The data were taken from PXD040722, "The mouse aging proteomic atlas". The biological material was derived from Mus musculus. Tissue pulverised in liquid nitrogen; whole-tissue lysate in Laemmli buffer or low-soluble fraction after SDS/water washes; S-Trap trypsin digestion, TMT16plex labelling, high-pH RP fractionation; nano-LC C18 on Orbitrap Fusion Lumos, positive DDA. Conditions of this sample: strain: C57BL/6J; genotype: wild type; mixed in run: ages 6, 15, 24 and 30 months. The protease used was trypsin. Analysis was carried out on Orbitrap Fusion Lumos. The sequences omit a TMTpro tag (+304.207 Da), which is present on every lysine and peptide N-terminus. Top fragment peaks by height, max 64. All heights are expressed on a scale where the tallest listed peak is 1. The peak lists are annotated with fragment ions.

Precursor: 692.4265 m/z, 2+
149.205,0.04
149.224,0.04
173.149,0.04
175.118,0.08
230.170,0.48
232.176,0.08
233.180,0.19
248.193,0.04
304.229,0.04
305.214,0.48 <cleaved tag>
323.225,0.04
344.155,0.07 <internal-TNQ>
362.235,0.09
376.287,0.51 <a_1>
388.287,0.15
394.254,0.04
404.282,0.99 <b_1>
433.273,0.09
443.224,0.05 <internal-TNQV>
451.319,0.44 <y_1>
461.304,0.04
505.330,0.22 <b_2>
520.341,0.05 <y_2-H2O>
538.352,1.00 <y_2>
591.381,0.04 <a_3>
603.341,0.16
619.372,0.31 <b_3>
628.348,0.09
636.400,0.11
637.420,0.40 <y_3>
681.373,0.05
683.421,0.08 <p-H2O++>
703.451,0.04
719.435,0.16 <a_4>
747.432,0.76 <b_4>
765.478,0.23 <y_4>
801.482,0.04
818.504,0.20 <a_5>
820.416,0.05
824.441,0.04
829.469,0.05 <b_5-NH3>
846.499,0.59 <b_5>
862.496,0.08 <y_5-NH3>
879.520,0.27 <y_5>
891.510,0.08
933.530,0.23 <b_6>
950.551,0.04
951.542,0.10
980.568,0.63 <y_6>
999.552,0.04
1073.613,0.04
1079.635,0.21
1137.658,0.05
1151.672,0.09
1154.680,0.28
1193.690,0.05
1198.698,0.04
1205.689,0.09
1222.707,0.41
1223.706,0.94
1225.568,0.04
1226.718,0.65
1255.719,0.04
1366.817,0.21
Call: VTNQVSK
Conf.: firm
Modified residues: only the fixed ones; Formula: C48[13C]14H108N12[15N]4O18; Precursor mass error: +0.4 ppm; Backbone bonds with an ion: 6 of 6; Residues the ladder does not order: none